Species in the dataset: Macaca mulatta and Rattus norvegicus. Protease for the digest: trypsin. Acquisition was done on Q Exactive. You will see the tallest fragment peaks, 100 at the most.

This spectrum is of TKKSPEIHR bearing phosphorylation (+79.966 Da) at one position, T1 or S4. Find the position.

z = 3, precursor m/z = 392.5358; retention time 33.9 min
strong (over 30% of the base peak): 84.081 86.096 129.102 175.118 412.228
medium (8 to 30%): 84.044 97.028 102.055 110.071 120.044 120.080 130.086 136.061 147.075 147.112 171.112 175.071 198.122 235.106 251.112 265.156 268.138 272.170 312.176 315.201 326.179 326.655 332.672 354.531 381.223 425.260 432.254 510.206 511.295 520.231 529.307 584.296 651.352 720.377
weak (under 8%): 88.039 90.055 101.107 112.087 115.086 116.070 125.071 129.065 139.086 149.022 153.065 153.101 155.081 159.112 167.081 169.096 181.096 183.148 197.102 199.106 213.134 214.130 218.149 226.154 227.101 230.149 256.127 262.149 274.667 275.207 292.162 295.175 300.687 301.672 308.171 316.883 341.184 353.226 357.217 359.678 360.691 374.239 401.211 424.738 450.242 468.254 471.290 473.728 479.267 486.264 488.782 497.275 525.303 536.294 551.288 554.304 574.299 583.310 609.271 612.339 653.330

S4 is the modified position, so the peptide reads TKKS[Phospho]PEIHR. The signal assigned to b2 at 230.149 and y7++ at 473.728 is compatible with S4 and not with T1.

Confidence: secure, 99%
Fragment assignments: immonium E-H2O (84.044), immonium K-NH3 (84.081), immonium L/I (86.096), immonium K (101.107), immonium E (102.055), immonium H (110.071), immonium R-NH3 (112.087), b3-NH3++ (171.112), y1 (175.118), y3++ (213.134), b2 (230.149), y2 (312.176), y5++ (326.179), y6-H3PO4++ (360.691), y7-H3PO4++ (424.738), y3 (425.260), y7++ (473.728), y8-H3PO4++ (488.782), y4-H2O (536.294), y4 (554.304), y5 (651.352), y6-H3PO4 (720.377)